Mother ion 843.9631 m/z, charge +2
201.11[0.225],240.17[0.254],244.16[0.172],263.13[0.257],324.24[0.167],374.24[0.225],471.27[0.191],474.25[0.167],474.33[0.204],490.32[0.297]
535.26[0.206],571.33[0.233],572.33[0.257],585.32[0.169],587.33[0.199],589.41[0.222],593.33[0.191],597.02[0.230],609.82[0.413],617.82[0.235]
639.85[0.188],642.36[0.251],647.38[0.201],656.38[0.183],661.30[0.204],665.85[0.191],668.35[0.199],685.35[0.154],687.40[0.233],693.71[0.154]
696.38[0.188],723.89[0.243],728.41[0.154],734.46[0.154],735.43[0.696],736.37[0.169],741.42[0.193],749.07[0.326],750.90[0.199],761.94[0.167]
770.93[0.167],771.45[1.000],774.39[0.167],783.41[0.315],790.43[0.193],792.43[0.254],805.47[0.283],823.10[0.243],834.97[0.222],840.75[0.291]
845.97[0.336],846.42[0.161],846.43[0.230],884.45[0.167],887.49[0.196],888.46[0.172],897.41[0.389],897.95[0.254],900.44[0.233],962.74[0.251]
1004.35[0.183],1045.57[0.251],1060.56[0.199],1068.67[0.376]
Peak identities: 474.33 [y4] | 587.33 [y5 +I] | 1045.57 [y9] | 687.40 [y12 2+ +KEA] | 201.11 [b2 +AE] | 571.33 [b5 +LKE] | 642.36 [b6 +A] | 735.43 [b13 2+] | 834.97 [p-H2O 2+]
Sequence: AELKEALSEEIKKAQ
Estimated probability: 0.60
Other contenders: none of these (0.40)
Observed mass: 1685.912 Da

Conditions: The sample analysed here came from Homo sapiens. Sample details: material: neural retina; clinical group: healthy (no visual impairment). The digestion used chymotrypsin. The peptides were measured on timsTOF Pro 2. Expect fragment mass errors of up to 0.5 m/z.